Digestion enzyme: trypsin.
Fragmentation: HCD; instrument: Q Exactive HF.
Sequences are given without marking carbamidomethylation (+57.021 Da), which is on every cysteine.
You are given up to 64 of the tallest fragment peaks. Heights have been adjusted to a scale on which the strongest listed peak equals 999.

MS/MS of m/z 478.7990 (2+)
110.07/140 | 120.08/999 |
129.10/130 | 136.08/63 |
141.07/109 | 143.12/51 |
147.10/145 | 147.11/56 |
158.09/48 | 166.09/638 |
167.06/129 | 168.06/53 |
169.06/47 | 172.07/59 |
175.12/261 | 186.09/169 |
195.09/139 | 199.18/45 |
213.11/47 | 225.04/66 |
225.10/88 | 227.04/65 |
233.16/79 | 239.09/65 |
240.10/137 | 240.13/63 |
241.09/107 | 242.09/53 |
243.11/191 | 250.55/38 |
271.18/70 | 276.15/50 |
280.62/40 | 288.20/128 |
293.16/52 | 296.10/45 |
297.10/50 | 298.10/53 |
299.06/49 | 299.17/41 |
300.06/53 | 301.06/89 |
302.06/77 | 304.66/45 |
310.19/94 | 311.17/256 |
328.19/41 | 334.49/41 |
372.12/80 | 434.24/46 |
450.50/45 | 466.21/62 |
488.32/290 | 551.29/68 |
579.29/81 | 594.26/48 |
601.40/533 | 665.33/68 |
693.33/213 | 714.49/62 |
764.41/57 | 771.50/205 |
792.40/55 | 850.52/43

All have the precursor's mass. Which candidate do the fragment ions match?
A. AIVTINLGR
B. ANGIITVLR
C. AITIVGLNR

B, that is, ANGIITVLR. Looking at matched b and y ions, we get 1 for A, 8 for B and 1 for C.

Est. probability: 99%
Marked peaks: [(601.40, "y5"), (488.32, "y4"), (175.12, "y1"), (771.50, "y7"), (243.11, "b3"), (186.09, "b2"), (288.20, "y2"), (225.10, "b3-H2O"), (271.18, "y2-NH3"), (714.49, "y6"), (158.09, "a2"), (169.06, "b2-NH3")]